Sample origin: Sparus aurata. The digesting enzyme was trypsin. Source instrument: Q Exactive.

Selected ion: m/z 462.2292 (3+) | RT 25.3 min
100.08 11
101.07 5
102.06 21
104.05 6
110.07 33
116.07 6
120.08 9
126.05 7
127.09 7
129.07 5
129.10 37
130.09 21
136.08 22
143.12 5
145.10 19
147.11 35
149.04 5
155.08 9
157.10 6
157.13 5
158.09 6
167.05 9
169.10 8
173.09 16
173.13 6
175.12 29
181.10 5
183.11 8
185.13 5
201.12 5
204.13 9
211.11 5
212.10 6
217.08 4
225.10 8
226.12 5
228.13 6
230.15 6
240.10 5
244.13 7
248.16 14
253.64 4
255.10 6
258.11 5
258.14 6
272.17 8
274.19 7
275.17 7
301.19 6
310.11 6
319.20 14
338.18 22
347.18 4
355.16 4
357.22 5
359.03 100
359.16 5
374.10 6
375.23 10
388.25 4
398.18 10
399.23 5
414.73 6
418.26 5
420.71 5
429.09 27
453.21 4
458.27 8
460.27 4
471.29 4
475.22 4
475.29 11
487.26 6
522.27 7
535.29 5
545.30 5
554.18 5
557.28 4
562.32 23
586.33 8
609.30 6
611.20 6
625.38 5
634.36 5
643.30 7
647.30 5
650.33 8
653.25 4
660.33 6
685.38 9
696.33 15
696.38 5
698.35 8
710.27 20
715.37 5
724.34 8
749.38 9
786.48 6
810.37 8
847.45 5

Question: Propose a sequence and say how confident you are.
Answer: VGDHEDGLSGVATK
ID confidence: 0.99
Other candidates: nothing close

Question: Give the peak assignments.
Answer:
* 147.11 = y1 +K
* 248.16 = y2 +T
* 319.20 = y3 +A
* 418.26 = y4 +V
* 475.29 = y5 +G
* 562.32 = y6 +S
* 847.45 = y9 +DGL
* 557.28 = y11²⁺ +HE
* 643.30 = y13²⁺ +GD
* 157.10 = b2 +VG
* 653.25 = b6
* 710.27 = b7 +G
* 130.09 = y1-NH3
* 230.15 = y2-H2O
* 116.07 = y2-NH3²⁺
* 301.19 = y3-H2O
* 201.12 = y4-NH3²⁺
* 129.10 = a2
* 244.13 = a3
* 228.13 = internal-GVA
* 258.14 = internal-GLS
* 310.11 = internal-GDH
* 102.06 = Imm-E
* 110.07 = Imm-H

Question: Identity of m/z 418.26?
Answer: The peak at m/z 418.26 is assigned to y4, which represents the last 4 residues (VATK), charge 1+.

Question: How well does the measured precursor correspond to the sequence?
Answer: We calculate m/z 462.2283, so the error is +2.0 ppm.

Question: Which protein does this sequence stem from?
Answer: Starch-binding domain-containing protein 1 (stbd1, A0A671W389), residues 466 to 479.

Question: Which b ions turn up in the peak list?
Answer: b2, b6 and b7.